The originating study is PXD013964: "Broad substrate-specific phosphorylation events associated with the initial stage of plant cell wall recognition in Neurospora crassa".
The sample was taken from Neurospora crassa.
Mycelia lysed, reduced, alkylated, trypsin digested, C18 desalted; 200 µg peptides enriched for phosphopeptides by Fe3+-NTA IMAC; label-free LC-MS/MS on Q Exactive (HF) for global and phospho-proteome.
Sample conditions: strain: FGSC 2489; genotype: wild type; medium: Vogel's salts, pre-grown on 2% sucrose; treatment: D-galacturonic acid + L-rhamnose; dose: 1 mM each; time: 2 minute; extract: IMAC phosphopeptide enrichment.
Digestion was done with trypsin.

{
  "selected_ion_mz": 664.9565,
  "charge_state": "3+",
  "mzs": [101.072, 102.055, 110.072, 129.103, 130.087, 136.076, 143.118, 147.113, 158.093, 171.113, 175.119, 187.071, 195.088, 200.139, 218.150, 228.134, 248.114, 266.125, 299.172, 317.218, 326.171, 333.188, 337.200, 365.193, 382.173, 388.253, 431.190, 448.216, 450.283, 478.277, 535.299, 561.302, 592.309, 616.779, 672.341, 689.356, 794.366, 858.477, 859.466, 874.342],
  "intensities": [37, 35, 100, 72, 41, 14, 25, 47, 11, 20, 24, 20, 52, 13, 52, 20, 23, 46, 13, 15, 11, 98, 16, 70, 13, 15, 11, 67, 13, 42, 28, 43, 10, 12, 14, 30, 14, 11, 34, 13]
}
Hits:
1. HGAVLGEGDS(+79.97)DDEDKAVAK | confident, 99%
PTMs: phosphorylation on S10; Chemical formula: C78H126N23O36P; Calculated monoisotopic mass: 1991.8473 Da; Error: +0.2 ppm; Matched intensity: 62%; Bond coverage: 9 of 18; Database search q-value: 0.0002; From protein: Sas10/Utp3 family protein (NCU00301, Q7RZR3); Observed mass: 1991.848 Da; Order not shown by the fragments: H1-G2, E7-K15
Annotation: immonium H (110.072) | y1-18 (129.103) | b4 (365.193) | y2 (218.150) | b2 (195.088) | y1 (147.113) | b3 (266.125) | b5 (478.277) | y1-17 (130.087) | immonium E (102.055) | b6 (535.299) | internal AV-28 (143.118) | b3-18 (248.114) | internal AV (171.113) | internal GAV (228.134) | internal GE (187.071) | a4 (337.200) | y3 (317.218) | y4 (388.253) | a5 (450.283) | y2-18 (200.139)